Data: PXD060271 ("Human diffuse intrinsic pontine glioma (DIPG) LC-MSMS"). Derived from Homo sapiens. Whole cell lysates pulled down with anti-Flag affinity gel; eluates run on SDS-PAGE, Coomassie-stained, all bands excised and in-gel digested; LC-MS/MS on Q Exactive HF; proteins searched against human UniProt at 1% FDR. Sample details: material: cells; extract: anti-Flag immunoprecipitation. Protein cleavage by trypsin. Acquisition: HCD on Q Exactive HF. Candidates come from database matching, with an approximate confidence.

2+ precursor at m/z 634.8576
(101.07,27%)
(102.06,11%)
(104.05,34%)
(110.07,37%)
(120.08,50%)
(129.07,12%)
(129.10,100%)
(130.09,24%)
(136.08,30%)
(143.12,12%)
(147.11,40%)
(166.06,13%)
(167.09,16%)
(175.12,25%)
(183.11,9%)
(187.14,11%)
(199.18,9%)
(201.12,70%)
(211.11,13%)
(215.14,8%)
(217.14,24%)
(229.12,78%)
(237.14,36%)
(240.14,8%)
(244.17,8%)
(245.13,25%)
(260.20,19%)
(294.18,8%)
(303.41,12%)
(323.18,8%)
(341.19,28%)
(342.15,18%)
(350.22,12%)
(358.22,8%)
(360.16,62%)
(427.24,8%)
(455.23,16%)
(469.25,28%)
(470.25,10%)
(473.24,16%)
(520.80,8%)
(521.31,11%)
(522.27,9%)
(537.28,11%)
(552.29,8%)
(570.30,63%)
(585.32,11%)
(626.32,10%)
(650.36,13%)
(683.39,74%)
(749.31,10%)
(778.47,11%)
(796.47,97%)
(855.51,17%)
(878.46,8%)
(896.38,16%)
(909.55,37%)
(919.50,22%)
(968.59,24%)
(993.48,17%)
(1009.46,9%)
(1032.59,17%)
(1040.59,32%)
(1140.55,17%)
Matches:
* EVMILITGAH(cam)K (prob. 90%)
Mods: carbamidomethylation on H10
Monoisotopic mass: 1267.6958 Da
Precursor error: +3.8 ppm
Bonds covered: 8 of 10
Neutral mass: 1267.701 Da
Fragment assignments: 147.11 [y1] | 341.19 [y2] | 469.25 [y4] | 570.30 [y5] | 683.39 [y6] | 796.47 [y7] | 909.55 [y8] | 1040.59 [y9] | 520.80 [y9++] | 229.12 [b2] | 360.16 [b3] | 473.24 [b4] | 129.10 [y1-H2O] | 130.09 [y1-NH3] | 323.18 [y2-H2O] | 552.29 [y5-H2O] | 778.47 [y7-H2O] | 211.11 [b2-H2O] | 342.15 [b3-H2O] | 455.23 [b4-H2O] | 102.06 [a1] | 201.12 [a2] | 101.07 [internal GA-CO] | 129.07 [internal GA] | 187.14 [internal IT-CO] | 215.14 [internal IT] | 217.14 [internal MI-CO] | 245.13 [internal MI] | 358.22 [internal MIL] | 104.05 [imm(M)] | 110.07 [imm(H)]